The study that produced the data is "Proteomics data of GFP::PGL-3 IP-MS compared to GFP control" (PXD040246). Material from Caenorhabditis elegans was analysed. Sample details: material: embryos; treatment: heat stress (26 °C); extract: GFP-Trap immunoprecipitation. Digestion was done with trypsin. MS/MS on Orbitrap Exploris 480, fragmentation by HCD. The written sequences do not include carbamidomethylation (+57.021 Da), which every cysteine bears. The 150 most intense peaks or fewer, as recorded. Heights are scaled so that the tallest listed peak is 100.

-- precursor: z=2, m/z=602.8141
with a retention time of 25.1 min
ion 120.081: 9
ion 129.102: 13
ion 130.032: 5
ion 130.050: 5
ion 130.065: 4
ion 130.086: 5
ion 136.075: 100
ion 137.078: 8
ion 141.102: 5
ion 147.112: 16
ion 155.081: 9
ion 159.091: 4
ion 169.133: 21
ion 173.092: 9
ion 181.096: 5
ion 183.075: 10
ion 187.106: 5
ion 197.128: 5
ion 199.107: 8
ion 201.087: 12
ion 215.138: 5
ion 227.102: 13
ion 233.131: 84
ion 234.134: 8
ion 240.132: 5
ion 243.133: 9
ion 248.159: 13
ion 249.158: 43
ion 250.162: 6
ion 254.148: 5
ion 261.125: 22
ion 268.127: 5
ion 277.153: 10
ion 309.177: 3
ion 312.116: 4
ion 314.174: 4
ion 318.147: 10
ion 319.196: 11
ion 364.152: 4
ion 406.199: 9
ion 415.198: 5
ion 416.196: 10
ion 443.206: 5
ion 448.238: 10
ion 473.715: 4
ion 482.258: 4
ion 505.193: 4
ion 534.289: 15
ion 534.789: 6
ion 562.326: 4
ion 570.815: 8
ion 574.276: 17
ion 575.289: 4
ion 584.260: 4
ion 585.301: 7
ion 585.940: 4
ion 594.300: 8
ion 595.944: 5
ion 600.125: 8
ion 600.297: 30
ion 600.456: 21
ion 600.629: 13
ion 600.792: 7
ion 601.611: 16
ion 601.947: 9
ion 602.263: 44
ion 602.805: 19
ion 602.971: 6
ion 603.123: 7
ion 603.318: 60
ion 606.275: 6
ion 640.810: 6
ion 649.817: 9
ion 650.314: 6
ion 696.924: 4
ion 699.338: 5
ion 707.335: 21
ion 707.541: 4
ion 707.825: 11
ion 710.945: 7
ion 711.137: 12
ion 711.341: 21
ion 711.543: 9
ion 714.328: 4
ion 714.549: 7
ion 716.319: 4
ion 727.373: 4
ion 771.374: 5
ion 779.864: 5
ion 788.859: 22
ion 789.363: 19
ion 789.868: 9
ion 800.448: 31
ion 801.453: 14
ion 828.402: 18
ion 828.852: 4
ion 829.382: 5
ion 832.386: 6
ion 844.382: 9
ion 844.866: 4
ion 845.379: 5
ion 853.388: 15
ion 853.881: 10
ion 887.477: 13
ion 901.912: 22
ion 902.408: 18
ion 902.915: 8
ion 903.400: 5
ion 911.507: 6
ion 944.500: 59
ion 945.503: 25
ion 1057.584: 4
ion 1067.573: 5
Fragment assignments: [(233.131, "a2"), (944.500, "y10"), (800.448, "y8"), (945.503, "y10 isotope"), (261.125, "b2"), (147.112, "y1"), (801.453, "y8 isotope"), (129.102, "y1-H2O"), (887.477, "y9"), (319.196, "y3"), (448.238, "y4"), (318.147, "b3"), (234.134, "a2 isotope"), (570.815, "parent-CH4SO^2+"), (594.300, "parent-NH3^2+"), (130.086, "y1-NH3"), (240.132, "PAA internal"), (254.148, "b3-CH4SO"), (197.128, "b2-CH4SO"), (482.258, "PAAIE internal"), (1057.584, "y11")]
Interpretation: M(ox)IGSPAAIETAK
ID confidence: 98%
Not ruled out: none
PTMs: oxidation on M1 | Monoisotopic mass: 1203.6169 Da | Precursor mass error: -2.7 ppm | Backbone bonds with an ion: 7 of 11 | Source protein: K Homology domain-containing protein (fubl-2, Q23487) | Order not fixed by the main ion series: P5-I8, T10-A11